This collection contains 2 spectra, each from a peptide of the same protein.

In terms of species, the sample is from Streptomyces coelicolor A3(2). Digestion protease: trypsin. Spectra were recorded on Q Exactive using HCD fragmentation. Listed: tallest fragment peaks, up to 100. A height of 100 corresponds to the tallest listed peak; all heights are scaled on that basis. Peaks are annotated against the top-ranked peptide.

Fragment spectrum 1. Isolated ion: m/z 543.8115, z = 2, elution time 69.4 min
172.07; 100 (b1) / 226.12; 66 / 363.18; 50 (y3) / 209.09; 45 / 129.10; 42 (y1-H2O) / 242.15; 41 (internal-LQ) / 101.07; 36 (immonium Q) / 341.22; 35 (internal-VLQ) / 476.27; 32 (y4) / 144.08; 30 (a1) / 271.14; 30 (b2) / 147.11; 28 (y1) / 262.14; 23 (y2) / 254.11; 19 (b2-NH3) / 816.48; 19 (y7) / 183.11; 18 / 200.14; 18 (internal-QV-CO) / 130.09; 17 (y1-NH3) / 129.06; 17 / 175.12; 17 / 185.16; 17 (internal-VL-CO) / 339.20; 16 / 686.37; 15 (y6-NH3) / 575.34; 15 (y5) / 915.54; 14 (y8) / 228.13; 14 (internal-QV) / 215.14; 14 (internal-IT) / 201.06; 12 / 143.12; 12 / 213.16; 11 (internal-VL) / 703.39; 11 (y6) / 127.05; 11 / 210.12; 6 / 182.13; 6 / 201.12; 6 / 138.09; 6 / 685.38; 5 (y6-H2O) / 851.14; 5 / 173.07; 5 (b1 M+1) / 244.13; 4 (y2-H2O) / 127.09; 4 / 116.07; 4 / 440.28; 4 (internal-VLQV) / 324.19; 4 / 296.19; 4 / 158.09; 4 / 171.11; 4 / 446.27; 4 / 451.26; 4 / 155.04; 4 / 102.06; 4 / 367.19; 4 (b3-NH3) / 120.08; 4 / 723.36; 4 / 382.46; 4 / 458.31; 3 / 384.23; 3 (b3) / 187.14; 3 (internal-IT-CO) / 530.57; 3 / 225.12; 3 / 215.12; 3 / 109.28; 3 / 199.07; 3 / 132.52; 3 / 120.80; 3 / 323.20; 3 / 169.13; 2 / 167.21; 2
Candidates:
- [+43.0058]-QVLQVITDK (85%)

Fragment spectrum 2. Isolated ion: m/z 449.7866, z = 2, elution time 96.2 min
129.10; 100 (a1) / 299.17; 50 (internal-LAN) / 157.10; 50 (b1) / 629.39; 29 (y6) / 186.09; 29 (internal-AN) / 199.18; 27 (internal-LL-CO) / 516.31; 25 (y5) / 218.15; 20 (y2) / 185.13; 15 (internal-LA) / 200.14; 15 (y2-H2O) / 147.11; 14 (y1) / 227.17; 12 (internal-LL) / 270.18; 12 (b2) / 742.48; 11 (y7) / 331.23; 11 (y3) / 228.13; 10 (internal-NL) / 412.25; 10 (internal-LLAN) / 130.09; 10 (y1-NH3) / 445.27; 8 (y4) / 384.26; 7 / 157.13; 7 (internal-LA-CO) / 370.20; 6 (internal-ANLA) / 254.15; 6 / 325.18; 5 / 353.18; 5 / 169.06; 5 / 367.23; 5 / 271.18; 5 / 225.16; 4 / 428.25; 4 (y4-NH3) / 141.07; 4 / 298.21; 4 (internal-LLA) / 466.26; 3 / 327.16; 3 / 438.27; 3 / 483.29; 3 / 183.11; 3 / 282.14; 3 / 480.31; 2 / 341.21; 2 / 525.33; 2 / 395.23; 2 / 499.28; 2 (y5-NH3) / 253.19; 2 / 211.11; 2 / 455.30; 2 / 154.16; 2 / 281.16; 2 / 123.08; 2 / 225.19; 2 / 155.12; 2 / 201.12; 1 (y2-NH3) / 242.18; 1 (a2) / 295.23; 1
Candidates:
- [+43.0058]-LLLANLAK (90%)

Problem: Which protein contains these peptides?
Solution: Large ribosomal subunit protein bL17 (rplQ, O86775).

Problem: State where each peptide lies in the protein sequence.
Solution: LLLANLAK (19-26), QVLQVITDK (65-73).

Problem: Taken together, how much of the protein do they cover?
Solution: 10% of the protein: 17 of 168 residues.